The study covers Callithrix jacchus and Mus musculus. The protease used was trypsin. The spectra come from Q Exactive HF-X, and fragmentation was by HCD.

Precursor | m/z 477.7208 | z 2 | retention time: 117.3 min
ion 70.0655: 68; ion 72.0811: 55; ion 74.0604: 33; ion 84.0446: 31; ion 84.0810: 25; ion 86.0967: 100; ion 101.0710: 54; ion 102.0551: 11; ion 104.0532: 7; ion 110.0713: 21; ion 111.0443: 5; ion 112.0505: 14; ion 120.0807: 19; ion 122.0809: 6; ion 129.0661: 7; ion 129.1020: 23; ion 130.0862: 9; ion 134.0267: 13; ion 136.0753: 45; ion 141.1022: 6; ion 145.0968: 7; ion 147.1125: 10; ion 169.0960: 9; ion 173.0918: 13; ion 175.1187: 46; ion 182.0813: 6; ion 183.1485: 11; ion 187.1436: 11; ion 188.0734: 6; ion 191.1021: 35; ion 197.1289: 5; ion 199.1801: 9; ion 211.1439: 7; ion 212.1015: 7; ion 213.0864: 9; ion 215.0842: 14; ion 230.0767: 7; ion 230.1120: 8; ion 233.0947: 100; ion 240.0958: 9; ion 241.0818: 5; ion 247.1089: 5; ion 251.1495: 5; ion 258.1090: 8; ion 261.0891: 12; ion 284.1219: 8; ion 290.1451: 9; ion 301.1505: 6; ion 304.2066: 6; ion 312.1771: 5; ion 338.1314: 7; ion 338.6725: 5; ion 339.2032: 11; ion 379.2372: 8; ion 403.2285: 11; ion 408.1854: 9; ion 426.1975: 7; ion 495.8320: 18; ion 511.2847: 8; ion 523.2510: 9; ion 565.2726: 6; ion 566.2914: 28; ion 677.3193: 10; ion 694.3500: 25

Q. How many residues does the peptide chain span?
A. It contains 7 residues.

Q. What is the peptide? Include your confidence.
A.
1) C(+58.01)VQYLDR	0.99

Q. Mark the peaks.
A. imm(V) at 72.08, imm(Q-NH3) at 84.04, imm(L/I) at 86.10, imm(Q) at 101.07, a1 at 134.03, imm(Y) at 136.08, y1 at 175.12, a2 at 233.09, b2 at 261.09, y2 at 290.15, y5-H2O++ at 338.67, y3 at 403.23, y4 at 566.29, y5-NH3 at 677.32, y5 at 694.35

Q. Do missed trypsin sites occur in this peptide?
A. No, none.

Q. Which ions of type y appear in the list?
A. y1, y2, y3, y4 and y5.

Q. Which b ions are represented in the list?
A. b2.